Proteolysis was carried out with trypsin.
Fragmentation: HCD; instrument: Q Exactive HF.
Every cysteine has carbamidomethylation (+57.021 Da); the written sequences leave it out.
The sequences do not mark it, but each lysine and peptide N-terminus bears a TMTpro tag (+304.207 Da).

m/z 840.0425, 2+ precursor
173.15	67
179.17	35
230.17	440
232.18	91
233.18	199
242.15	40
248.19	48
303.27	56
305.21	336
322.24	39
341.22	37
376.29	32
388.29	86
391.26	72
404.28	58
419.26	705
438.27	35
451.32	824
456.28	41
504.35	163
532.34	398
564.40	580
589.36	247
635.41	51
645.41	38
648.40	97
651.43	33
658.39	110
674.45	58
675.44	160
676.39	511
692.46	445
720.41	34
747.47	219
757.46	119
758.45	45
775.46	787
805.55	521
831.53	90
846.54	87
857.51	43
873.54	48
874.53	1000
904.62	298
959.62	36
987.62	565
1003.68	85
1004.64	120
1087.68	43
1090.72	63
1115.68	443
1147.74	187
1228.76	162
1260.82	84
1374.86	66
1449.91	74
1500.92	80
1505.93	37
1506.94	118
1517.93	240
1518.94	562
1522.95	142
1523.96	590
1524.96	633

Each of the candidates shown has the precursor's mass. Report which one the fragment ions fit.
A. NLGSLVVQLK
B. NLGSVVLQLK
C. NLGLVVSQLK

NLGSVVLQLK, listed as B.

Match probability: 99%
Interpreted peaks: 451.32 -> y1 | 564.40 -> y2 | 692.46 -> y3 | 805.55 -> y4 | 904.62 -> y5 | 1003.68 -> y6 | 1090.72 -> y7 | 1147.74 -> y8 | 1260.82 -> y9 | 419.26 -> b1 | 532.34 -> b2 | 589.36 -> b3 | 676.39 -> b4 | 775.46 -> b5 | 874.53 -> b6 | 987.62 -> b7 | 1115.68 -> b8 | 1228.76 -> b9 | 674.45 -> y3-18 | 675.44 -> y3-17 | 658.39 -> b4-18 | 757.46 -> b5-18 | 857.51 -> b6-17 | 391.26 -> a1 | 504.35 -> a2 | 648.40 -> a4 | 747.47 -> a5 | 846.54 -> a6 | 959.62 -> a7 | 1087.68 -> a8 | 831.53 -> prec-17^2 | 242.15 -> internal LQ | 341.22 -> internal VLQ | 305.21 -> intact tag